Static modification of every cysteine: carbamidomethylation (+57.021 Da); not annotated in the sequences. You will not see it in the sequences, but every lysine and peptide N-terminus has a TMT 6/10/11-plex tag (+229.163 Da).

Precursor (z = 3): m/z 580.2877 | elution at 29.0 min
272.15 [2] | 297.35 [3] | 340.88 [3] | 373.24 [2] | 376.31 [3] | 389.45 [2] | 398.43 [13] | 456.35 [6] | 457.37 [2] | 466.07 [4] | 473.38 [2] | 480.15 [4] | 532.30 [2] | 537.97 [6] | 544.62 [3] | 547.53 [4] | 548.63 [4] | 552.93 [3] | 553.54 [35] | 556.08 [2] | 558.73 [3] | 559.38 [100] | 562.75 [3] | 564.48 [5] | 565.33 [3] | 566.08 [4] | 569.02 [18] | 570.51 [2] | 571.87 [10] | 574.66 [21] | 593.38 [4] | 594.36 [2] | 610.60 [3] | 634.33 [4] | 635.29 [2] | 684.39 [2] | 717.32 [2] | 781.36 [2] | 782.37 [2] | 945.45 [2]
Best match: LLHSDYM(+15.99)NM(+15.99)TPR (99%)
Modifications: oxidation on M7 and oxidation on M9 | Elemental formula: C71[13C]4H120N19[15N]O23S2 | Theoretical neutral mass: 1737.8381 Da | Explained intensity: 31% | Bond coverage: 7 of 11 | Protein match: T-cell-specific surface glycoprotein CD28 (CD28, P10747) | Location: 186-197 | Neutral mass: 1737.841 Da
Fragment annotation: y2 at 272.15, y3 at 373.24, b5^2 at 398.43, b2 at 456.35, b2+i at 457.37, b7^2 at 553.54, p-18^3 at 574.66, b3 at 593.38, b3+i at 594.36, y5 at 634.33, y6 at 781.36

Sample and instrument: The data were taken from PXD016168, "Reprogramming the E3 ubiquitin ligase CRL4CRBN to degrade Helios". The sample was sourced from Homo sapiens. Sample details: run type: fraction series; strain: Jurkat; material: cells; health: T-cell acute lymphoblastic leukemia cell line; time: 4 hours; tmt channels: vehicle (DMSO) x3, ALV1 1 µM, ALV2 1 µM; fraction: 9. enzyme=trypsin. The measurements used Orbitrap Fusion Lumos as the mass spectrometer and CID for fragmentation. Low-resolution MS/MS; allow 0.5 m/z on fragment masses.